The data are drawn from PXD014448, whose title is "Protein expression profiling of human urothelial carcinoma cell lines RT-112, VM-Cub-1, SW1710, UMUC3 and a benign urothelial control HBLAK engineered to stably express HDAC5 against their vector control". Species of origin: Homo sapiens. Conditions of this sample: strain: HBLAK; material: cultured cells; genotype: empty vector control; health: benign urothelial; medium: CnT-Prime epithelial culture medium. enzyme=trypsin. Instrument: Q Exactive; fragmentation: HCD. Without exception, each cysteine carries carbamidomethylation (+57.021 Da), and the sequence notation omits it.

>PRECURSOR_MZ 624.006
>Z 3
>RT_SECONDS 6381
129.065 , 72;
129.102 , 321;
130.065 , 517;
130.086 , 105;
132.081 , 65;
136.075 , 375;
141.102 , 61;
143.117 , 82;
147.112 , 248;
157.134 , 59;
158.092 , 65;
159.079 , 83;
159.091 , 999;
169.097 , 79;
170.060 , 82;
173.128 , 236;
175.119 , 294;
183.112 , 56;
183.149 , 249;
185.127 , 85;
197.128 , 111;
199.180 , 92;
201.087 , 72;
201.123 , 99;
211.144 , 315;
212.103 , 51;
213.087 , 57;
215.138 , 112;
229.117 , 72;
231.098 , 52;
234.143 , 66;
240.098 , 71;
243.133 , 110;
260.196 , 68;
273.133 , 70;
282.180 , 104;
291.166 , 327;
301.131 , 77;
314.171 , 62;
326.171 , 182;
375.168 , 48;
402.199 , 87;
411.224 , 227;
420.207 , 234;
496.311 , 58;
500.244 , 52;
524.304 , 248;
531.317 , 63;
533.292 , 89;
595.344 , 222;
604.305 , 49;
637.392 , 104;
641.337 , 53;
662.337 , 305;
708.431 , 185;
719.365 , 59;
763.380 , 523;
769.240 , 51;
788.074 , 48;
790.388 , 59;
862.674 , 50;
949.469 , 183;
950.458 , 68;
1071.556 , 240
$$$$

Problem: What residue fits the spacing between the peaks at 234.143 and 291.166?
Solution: The distance between the peaks is 57.023, which fits the residue mass of glycine (G), 57.021.

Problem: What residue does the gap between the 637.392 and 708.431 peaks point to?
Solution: The two peaks differ by 71.039; this matches alanine (A), residue mass 71.037.

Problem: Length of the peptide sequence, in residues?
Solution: The peptide has 17 residues.

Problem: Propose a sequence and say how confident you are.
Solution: IPIAEIAVNWTEIEGSK
Posterior probability: 0.99

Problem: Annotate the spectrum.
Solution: 129.102 y1-H2O; 130.086 y1-NH3; 147.112 y1; 157.134 internal IA-CO; 159.091 imm. W; 183.149 a2; 185.127 internal IA; 201.087 internal AE; 211.144 b2; 213.087 internal TE-H2O; 215.138 internal EI-CO; 231.098 internal TE; 234.143 y2; 243.133 internal EI; 273.133 internal NW-CO; 282.180 internal PIA; 291.166 y3; 301.131 internal NW; 314.171 internal IAE; 402.199 y4-H2O; 411.224 internal PIAE; 420.207 y4; 496.311 a5; 524.304 b5; 533.292 y5; 595.344 internal PIAEIA; 637.392 b6; 662.337 y6; 708.431 b7; 763.380 y7; 949.469 y8

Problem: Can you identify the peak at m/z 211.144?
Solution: m/z 211.144 is due to b2, that is, the first 2 residues (IP), charge 1+.

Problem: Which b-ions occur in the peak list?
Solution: b2, b5, b6 and b7.

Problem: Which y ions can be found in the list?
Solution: y1, y2, y3, y4, y5, y6, y7 and y8.